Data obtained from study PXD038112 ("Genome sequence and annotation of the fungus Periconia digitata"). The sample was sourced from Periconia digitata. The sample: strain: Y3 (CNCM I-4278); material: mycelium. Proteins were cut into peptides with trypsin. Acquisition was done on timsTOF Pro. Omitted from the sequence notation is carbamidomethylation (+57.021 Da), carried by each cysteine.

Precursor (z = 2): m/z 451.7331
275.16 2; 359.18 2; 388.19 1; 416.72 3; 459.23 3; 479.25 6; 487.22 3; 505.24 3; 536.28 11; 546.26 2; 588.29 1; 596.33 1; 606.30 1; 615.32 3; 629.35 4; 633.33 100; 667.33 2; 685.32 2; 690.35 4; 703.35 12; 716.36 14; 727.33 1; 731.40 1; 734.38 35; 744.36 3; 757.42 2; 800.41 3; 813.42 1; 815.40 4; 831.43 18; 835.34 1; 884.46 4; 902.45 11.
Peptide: APTPGGFGAK (firm)
PTMs: none
Precursor error: -15.6 ppm
Share of listed intensity explained: 74%
Backbone bonds with an ion: 6 of 9
Organism: Periconia digitata
Measured neutral mass: 901.452 Da
Ions assigned: 633.33 -> y(7); 734.38 -> y(8); 831.43 -> y(9); 716.36 -> y(8)-H2O; 536.28 -> y(6); 479.25 -> y(5); 487.22 -> PGGFGA internal; 685.32 -> b(8); 667.33 -> b(8)-H2O; 359.18 -> y(8)-NH3 2+; 813.42 -> y(9)-H2O